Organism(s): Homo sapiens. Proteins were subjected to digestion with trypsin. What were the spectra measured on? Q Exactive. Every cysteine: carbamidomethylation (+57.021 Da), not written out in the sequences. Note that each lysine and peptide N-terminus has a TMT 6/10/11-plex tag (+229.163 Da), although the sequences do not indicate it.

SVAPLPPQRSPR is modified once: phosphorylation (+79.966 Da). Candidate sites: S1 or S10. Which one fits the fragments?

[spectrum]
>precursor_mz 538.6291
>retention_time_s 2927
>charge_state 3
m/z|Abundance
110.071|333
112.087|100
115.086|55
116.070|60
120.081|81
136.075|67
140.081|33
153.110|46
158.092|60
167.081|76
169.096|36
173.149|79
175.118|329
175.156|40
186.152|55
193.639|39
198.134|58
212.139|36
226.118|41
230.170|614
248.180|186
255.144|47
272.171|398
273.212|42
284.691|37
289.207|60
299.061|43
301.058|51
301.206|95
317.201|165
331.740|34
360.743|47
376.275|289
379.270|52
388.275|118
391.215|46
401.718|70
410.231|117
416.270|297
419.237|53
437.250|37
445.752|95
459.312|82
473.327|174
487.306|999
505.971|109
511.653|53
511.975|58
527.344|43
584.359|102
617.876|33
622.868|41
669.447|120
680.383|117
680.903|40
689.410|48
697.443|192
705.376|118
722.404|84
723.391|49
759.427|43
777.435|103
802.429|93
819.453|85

ion(s): b2 at 416.270, b3 at 487.306 and b5 at 697.443 | fits: S10 | does not fit: S1. The modification sits at S10, so the peptide is SVAPLPPQRS(ph)PR.

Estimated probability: 99%
Ions assigned: 487.306 [b3], 230.170 [whole tag], 272.171 [y2], 175.118 [y1], 416.270 [b2], 697.443 [b5], 317.201 [b1], 669.447 [a5], 388.275 [a2], 410.231 [y7-H3PO4^2], 505.971 [prec-H3PO4^3], 584.359 [b4], 112.087 [immonium R-NH3], 819.453 [y7-H3PO4], 722.404 [y6-H3PO4], 459.312 [a3], 158.092 [y1-NH3], 289.207 [a1], 689.410 [int PLPPQR], 255.144 [y2-NH3], 226.118 [int PQ], 622.868 [b10-H3PO4^2], 169.096 [int AP]